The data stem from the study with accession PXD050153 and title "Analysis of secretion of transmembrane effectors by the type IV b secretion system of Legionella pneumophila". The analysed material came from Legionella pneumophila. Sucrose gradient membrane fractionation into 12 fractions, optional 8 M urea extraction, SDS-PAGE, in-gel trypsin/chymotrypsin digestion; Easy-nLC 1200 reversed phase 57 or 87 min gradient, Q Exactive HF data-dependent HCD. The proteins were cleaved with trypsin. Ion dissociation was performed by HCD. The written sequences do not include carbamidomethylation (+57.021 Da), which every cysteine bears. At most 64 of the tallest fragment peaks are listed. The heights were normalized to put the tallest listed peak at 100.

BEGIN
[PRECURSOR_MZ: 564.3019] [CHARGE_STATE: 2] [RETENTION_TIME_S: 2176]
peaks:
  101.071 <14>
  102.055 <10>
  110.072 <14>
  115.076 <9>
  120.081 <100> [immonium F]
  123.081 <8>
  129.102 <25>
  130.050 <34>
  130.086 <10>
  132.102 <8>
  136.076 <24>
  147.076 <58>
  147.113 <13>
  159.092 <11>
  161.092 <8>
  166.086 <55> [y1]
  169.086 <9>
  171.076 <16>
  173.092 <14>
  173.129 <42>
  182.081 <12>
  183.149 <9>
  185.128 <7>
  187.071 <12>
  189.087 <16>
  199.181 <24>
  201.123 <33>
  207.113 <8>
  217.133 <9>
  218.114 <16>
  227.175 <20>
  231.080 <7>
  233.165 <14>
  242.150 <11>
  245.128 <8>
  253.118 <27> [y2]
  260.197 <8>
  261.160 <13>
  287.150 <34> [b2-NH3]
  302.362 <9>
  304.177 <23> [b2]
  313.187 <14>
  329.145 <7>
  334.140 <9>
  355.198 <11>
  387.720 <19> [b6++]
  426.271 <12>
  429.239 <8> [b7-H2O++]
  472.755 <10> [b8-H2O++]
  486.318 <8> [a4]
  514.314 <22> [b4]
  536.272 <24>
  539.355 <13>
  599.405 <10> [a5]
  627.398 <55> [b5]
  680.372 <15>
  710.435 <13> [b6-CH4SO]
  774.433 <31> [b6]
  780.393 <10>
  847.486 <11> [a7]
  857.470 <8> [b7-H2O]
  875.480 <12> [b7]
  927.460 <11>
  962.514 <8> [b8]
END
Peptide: FRPILM(+15.99)TSF (0.99)
Elemental formula: C53H82N12O13S | Calculated mass: 1126.5845 Da | Precursor error: +4.2 ppm | Explained intensity: 40% | Backbone bonds with an ion: 6 of 8 | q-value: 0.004 | Peptide ends: one end was not made by the enzyme